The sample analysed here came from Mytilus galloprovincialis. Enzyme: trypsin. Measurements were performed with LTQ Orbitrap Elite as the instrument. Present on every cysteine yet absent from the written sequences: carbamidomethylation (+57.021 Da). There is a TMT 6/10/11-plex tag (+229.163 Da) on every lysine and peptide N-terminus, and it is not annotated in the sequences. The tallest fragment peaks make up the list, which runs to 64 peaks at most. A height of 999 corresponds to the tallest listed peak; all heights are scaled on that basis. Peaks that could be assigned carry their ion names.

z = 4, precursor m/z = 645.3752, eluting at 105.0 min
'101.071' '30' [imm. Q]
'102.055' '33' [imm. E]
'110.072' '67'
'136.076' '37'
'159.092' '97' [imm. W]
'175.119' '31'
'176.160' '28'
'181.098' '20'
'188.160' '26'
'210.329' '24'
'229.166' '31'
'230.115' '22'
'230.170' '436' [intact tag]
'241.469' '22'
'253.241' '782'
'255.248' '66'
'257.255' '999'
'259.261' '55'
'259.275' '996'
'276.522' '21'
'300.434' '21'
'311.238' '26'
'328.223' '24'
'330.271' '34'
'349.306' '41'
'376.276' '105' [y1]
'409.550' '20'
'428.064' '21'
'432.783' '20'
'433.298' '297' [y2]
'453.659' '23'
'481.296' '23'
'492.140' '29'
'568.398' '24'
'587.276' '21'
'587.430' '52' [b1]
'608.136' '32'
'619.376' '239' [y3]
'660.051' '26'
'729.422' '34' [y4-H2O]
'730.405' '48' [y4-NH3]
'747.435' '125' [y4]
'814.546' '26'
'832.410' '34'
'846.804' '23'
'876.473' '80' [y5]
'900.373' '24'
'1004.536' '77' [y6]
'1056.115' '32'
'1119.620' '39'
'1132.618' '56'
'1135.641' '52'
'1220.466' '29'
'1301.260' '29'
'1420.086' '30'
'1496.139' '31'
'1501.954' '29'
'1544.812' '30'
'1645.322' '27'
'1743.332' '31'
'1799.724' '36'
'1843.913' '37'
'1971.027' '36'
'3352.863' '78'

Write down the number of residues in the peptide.
Residues: 13.

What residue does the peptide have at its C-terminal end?
Lysine, written K.

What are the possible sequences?
KWESEKVQEQWGK [99%]

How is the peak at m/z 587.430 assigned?
m/z: 587.430 | Ion: b1 | Description: the first residue (K), charge 1+

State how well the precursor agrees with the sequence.
The m/z calculates to 645.3754, so the error is -0.4 ppm.

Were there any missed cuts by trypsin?
Yes; the enzyme missed 2, after K1 and K6.